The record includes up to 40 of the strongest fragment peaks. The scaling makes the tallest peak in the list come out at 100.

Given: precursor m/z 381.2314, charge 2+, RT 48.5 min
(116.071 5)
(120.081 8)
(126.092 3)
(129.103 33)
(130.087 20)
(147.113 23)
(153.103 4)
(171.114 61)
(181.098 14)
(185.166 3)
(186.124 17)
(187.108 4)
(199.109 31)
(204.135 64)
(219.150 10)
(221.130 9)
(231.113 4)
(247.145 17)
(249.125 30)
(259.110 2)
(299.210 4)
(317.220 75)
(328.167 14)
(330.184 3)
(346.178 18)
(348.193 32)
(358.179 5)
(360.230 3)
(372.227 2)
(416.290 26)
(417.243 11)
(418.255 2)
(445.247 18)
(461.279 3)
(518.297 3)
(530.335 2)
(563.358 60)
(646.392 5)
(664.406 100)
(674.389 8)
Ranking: {"VFTIPGK": 0.70, "FVLTPGK": 0.25}
Observed mass: 760.448 Da
Fragment matches (top candidate):
imm. F 120.08
y1-H2O 129.10
y1-NH3 130.09
y1 147.11
y2-H2O 186.12
y2-NH3 187.11
y2 204.14
a2 219.15
b2 247.15
b3-H2O 330.18
b3 348.19
p-H2O^2 372.23
b4 461.28

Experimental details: Sample from Saccharomyces cerevisiae. Percoll-gradient purified mitochondria from YPGlyA-grown cells, guanidine lysis, acetone precipitation, tryptic digestion; Evosep One with Orbitrap Exploris 480, DDA positive mode; searches include phosphoadenosine (HKSTY) and phosphorylation variable modifications. Sample conditions: material: mitochondria; method: Orbitrap Exploris 480, DDA positive mode. Protease used: trypsin.